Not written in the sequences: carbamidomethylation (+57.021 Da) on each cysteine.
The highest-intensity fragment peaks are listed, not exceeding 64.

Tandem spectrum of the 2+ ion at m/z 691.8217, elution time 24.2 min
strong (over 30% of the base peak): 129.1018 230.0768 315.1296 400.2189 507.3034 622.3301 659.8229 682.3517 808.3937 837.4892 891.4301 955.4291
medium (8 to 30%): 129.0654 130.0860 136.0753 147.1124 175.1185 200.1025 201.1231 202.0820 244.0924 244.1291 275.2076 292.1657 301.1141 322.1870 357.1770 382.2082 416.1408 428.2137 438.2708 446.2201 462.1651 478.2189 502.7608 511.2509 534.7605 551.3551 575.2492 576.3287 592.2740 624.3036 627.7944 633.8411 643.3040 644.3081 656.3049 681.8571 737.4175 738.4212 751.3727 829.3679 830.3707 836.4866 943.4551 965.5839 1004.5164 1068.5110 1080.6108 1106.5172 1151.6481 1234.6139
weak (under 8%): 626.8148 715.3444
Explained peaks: 129.0654 (b2); 175.1185 (y1); 200.1025 (b3); 244.0924 (internal-GAD); 315.1296 (b4); 322.1870 (y2); 357.1770 (internal-GADI); 400.2189 (a5); 428.2137 (b5); 446.2201 (y8-CH4SO^2); 478.2189 (y8^2); 502.7608 (y9-CH4SO^2); 507.3034 (y4); 511.2509 (b6-CH4SO); 534.7605 (y9^2); 575.2492 (b6); 592.2740 (y10^2); 622.3301 (y5); 624.3036 (y12-CH4SO^2); 627.7944 (y11^2); 656.3049 (y12^2); 659.8229 (p-CH4SO^2); 751.3727 (y6); 808.3937 (y7); 891.4301 (y8-CH4SO); 955.4291 (y8); 1004.5164 (y9-CH4SO); 1068.5110 (y9)
Interpretation: AGADIM(ox)GEN(deam)GKFR (99%)
Precursor error: -0.6 ppm
Backbone bonds with an ion: 11 of 12
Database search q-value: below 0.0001
Species: Prevotella intermedia
Measured neutral mass: 1381.629 Da

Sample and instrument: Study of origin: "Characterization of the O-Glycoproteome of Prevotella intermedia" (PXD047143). Sample organism: Prevotella intermedia ATCC 25611 = DSM 20706. Sample details: strain: ATCC 25611. Cleaved with trypsin. Spectra from Orbitrap Fusion Lumos.